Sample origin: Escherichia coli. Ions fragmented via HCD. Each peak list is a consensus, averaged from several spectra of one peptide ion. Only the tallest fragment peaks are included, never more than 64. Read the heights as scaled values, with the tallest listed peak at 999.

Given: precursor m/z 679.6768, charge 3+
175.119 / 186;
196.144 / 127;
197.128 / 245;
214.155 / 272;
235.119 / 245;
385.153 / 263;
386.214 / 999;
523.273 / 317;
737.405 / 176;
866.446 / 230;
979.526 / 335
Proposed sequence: QLC(+57.02)FMQHIIETLHPGGR
P(correct): 0.90
Matched intensity: 89%; Bond coverage: 6 of 16; Species: Escherichia coli; Residues whose order the peaks leave open: Q1-I8, T11-L12, P14-G16
What each peak is:
175.119,y1+
214.155,a2+
235.119,HP internal
385.153,b3-NH3+
386.214,y4+
523.273,y5+
737.405,y7+
866.446,y8+
979.526,y9+